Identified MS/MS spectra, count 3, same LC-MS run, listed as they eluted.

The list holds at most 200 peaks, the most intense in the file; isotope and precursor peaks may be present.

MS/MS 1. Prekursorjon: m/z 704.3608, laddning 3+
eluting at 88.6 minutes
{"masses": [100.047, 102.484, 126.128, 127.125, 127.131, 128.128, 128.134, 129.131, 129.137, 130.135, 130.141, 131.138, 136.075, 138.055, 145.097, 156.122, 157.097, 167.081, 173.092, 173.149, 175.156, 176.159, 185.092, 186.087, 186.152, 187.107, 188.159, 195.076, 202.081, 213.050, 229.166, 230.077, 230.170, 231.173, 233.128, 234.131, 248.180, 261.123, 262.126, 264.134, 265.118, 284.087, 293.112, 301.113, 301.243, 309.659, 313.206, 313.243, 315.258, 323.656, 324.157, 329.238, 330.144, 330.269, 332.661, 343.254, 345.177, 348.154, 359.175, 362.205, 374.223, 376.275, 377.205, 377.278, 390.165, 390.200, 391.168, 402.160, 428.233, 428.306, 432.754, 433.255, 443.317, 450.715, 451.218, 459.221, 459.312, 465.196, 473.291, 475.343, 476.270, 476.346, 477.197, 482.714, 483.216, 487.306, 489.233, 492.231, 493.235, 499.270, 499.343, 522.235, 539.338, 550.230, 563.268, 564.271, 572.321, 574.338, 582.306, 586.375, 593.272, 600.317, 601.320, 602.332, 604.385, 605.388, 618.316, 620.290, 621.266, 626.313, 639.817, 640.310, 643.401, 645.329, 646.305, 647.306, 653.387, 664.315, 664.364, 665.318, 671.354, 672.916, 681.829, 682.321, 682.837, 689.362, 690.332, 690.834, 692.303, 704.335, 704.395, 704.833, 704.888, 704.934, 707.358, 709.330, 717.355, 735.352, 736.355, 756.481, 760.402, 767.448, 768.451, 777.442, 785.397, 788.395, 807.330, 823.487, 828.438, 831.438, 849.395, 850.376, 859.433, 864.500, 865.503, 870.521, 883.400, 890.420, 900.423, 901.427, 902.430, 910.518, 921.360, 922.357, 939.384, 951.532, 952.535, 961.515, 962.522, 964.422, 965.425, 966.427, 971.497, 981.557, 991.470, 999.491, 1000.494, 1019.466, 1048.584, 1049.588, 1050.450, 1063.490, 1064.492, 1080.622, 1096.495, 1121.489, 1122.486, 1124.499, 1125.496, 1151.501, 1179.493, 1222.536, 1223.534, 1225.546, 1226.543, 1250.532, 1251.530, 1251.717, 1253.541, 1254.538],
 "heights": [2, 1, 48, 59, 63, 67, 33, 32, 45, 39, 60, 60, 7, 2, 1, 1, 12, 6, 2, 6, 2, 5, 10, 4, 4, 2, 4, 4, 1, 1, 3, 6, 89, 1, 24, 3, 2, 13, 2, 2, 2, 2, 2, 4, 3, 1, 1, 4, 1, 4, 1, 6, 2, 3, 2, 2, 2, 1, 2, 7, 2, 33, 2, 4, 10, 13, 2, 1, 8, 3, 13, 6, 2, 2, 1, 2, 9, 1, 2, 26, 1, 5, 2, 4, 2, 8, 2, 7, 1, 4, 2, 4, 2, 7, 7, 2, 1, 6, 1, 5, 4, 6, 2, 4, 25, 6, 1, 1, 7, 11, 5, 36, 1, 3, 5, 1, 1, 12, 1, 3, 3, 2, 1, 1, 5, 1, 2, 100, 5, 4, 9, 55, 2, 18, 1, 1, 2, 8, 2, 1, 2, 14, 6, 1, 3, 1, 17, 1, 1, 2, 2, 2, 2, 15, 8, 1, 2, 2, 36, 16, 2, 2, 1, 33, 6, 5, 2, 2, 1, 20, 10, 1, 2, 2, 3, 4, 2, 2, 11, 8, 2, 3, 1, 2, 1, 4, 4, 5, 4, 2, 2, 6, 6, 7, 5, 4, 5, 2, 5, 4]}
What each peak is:
- 376.275: y1 +K(+229.16)
- 475.343: y2 +V
- 604.385: y3 +E
- 767.448: y4 +Y
- 864.500: y5 +P
- 432.754: y5++
- 951.532: y6 +S
- 476.270: y6++
- 1048.584: y7 +P
- 377.205: b1 +(+229.16)-M(+15.99)
- 492.231: b2 +D
- 563.268: b3 +A
- 664.315: b4 +T
- 735.352: b5 +A
- 849.395: b6 +N
- 964.422: b7 +D
- 1063.490: b8 +V
- 586.375: y3-H2O
- 859.433: y14-NH3++
- 428.233: b2-CH4SO
- 499.270: b3-CH4SO
- 600.317: b4-CH4SO
- 646.305: b4-H2O
- 671.354: b5-CH4SO
- 785.397: b6-CH4SO
- 900.423: b7-CH4SO
- 999.491: b8-CH4SO
- 707.358: a5
- 301.113: internal-AND
- 330.144: internal-SPY-H2O
- 348.154: internal-SPY
- 390.165: internal-PYE
- 402.160: internal-TAND
- 477.197: internal-SPYE
- 489.233: internal-PYEV
- 136.075: imm. Y
- 230.170: tag ion
- 126.128: reporter
- 127.125: reporter
- 127.131: reporter
- 128.128: reporter
- 128.134: reporter
- 129.131: reporter
- 129.137: reporter
- 130.135: reporter
- 130.141: reporter
- 131.138: reporter
- 231.173: tag ion isotope
- 377.278: y1 isotope
- 391.168: internal-PYE isotope
- 433.255: y5++ isotope
- 476.346: y2 isotope
- 493.235: b2 isotope
- 564.271: b3 isotope
- 601.320: b4-CH4SO isotope
- 605.388: y3 isotope
- 647.306: b4-H2O isotope
- 665.318: b4 isotope
- 736.355: b5 isotope
- 768.451: y4 isotope
- 865.503: y5 isotope
- 901.427: b7-CH4SO isotope
- 902.430: b7-CH4SO 2nd isotope
- 952.535: y6 isotope
- 965.425: b7 isotope
- 966.427: b7 2nd isotope
- 1000.494: b8-CH4SO isotope
- 1049.588: y7 isotope
- 1064.492: b8 isotope
Best candidate: (+229.16)-M(+15.99)DATANDVPSPYEVK(+229.16)
Probability: 99%
Share of listed intensity explained: 59% | Bond coverage: 14 of 14 | Stretches of unproven order: none

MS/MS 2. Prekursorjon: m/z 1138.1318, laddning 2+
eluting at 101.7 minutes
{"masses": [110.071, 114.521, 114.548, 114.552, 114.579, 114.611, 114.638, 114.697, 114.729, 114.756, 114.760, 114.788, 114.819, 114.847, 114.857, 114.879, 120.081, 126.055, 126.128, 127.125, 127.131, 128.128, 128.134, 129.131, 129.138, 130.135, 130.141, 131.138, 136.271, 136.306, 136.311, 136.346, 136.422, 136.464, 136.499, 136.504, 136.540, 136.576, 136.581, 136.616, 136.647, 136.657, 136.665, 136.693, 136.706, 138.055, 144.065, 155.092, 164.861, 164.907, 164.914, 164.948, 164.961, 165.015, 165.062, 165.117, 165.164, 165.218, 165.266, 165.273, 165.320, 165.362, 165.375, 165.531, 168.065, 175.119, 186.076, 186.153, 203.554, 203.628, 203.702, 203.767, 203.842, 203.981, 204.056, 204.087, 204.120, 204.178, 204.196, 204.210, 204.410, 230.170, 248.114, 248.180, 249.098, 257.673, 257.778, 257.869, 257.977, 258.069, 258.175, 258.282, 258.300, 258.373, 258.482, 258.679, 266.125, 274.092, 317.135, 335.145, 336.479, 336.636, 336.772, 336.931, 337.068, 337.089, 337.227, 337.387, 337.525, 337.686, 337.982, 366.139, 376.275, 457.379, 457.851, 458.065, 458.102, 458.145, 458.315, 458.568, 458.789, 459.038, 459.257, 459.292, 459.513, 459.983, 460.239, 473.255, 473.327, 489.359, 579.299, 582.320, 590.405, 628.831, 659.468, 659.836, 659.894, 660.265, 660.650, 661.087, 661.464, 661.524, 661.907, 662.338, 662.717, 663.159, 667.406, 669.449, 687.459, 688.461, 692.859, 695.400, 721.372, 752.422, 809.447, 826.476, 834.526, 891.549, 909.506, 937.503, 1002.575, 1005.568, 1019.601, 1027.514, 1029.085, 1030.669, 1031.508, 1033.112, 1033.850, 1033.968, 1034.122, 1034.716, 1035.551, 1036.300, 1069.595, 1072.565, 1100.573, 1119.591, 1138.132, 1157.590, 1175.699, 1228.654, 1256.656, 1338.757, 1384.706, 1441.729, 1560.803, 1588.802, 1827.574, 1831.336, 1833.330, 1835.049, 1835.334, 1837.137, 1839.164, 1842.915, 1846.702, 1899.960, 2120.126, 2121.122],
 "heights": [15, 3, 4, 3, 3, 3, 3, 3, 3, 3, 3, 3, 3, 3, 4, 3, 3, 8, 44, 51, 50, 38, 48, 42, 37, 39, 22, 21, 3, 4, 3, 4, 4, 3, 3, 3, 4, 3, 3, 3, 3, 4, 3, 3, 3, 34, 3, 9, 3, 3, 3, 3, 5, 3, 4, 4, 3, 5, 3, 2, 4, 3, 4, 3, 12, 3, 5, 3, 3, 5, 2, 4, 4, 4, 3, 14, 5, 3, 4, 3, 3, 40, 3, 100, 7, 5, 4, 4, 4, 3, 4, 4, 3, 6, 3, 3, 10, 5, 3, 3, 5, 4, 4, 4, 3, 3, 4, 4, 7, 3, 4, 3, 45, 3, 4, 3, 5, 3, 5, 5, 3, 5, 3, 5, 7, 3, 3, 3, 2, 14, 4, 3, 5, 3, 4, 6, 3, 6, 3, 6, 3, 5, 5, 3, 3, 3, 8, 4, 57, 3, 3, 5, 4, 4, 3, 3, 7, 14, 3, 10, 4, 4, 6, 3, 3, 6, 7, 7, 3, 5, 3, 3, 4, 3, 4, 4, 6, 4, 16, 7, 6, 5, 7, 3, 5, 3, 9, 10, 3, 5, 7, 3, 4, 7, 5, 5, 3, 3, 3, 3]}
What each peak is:
- 376.275: y1 +K(+229.16)
- 489.359: y2 +I
- 590.405: y3 +T
- 687.459: y4 +P
- 834.526: y5 +F
- 891.549: y6 +G
- 1019.601: y7 +Q
- 1175.699: y9 +GV
- 1338.757: y10 +Y
- 582.320: b3 +(+229.16)-HQS
- 695.400: b4 +L
- 752.422: b5 +G
- 809.447: b6 +G
- 937.503: b7 +Q
- 1100.573: b8 +Y
- 1157.590: b9 +G
- 579.299: b9++
- 1256.656: b10 +V
- 628.831: b10++
- 1384.706: b11 +Q
- 692.859: b11++
- 1441.729: b12 +G
- 721.372: b12++
- 1588.802: b13 +F
- 669.449: y4-H2O
- 1002.575: y7-NH3
- 667.406: a4
- 909.506: a7
- 1072.565: a8
- 1228.654: a10
- 1560.803: a13
- 1138.132: precursor++
- 459.257: internal-FPTI
- 110.071: imm. H
- 120.081: imm. F
- 230.170: tag ion
- 126.128: reporter
- 127.125: reporter
- 127.131: reporter
- 128.128: reporter
- 128.134: reporter
- 129.131: reporter
- 129.138: reporter
- 130.135: reporter
- 130.141: reporter
- 131.138: reporter
- 688.461: y4 isotope
Best candidate: (+229.16)-HQSLGGQYGVQGFPTIK(+229.16)
Probability: 99%
Share of listed intensity explained: 50% | Bond coverage: 14 of 16 | Stretches of unproven order: H1-S3

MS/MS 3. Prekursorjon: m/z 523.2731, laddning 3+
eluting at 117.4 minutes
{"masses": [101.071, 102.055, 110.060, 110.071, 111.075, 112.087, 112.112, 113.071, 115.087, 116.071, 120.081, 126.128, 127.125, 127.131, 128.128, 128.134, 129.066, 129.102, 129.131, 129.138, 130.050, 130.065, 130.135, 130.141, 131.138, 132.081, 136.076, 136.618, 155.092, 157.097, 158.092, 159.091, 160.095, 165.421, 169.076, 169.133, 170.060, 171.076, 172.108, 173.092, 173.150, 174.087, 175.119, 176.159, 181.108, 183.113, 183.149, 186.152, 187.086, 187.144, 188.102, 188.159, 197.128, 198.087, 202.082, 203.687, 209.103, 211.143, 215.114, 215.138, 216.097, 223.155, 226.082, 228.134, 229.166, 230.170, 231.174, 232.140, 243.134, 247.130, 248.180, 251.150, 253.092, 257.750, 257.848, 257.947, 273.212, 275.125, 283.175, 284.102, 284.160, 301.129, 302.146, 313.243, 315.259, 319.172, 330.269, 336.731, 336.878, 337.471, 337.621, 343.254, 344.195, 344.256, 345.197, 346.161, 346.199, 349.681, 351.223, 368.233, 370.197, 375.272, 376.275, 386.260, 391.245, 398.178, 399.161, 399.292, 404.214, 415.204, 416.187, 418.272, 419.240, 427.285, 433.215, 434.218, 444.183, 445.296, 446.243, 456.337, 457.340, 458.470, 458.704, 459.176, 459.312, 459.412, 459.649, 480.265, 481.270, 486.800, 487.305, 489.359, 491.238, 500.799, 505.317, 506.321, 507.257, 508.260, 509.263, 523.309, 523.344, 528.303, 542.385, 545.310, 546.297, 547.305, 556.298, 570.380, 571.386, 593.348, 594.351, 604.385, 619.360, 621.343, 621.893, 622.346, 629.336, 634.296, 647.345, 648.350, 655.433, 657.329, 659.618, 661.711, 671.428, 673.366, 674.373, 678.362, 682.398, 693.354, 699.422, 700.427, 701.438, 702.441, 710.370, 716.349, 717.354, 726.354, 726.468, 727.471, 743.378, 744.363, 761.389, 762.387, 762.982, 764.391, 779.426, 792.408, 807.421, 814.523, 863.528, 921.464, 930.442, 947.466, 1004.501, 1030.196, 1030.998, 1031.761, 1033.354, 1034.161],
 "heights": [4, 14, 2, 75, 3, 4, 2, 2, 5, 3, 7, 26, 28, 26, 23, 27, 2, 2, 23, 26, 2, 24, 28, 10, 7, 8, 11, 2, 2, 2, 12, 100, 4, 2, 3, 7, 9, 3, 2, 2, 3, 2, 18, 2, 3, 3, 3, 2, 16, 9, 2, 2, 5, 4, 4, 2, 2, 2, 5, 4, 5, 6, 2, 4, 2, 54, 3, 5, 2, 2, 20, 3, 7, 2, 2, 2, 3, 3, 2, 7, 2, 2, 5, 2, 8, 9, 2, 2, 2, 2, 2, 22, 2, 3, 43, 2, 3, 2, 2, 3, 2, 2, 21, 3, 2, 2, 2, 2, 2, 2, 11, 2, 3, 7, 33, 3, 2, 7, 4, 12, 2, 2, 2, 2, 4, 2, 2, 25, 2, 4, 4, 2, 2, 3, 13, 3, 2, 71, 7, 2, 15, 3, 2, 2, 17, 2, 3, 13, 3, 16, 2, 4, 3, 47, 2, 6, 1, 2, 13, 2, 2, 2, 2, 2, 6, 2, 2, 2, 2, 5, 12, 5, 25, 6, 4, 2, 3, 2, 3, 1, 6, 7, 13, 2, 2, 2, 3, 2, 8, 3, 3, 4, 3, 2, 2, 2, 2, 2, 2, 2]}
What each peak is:
- 175.119: y1 +R
- 232.140: y2 +G
- 319.172: y3 +S
- 433.215: y4 +N
- 546.297: y5 +L
- 647.345: y6 +T
- 761.389: y7 +N
- 947.466: y8 +W
- 345.197: b1 +(+229.16)-D
- 508.260: b2 +Y
- 621.343: b3 +I
- 807.421: b4 +W
- 921.464: b5 +N
- 158.092: y1-NH3
- 215.114: y2-NH3
- 302.146: y3-NH3
- 415.204: y4-H2O
- 416.187: y4-NH3
- 629.336: y6-H2O
- 743.378: y7-H2O
- 744.363: y7-NH3
- 930.442: y8-NH3
- 1004.501: b6-H2O
- 480.265: a2
- 593.348: a3
- 779.426: a4
- 174.087: internal-NS-CO
- 187.144: internal-TL-CO
- 188.102: internal-NT-CO
- 197.128: internal-TL-H2O
- 198.087: internal-NT-H2O
- 202.082: internal-NS
- 215.138: internal-TL
- 216.097: internal-NT
- 228.134: internal-LN
- 301.129: internal-WN
- 112.087: imm. R-NH3
- 136.076: imm. Y
- 159.091: imm. W
- 230.170: tag ion
- 126.128: reporter
- 127.125: reporter
- 127.131: reporter
- 128.128: reporter
- 128.134: reporter
- 129.131: reporter
- 129.138: reporter
- 130.135: reporter
- 130.141: reporter
- 131.138: reporter
- 160.095: imm. W isotope
- 231.174: tag ion isotope
- 346.199: b1 isotope
- 434.218: y4 isotope
- 481.270: a2 isotope
- 509.263: b2 isotope
- 547.305: y5 isotope
- 594.351: a3 isotope
- 622.346: b3 isotope
- 648.350: y6 isotope
- 762.387: y7 isotope
Best candidate: (+229.16)-DYIWNTLNSGR
Probability: 99%
Share of listed intensity explained: 57% | Bond coverage: 10 of 10 | Stretches of unproven order: none

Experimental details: Origin (species): Mus musculus. The sample: material: primary lung fibroblasts; tmt channels: control, hypoosmotic, hyperosmotic, low temperature, high temperature (duplicates) mixed in one run. Proteins were proteolysed with trypsin. The measurements used Q Exactive as the mass spectrometer and HCD for fragmentation.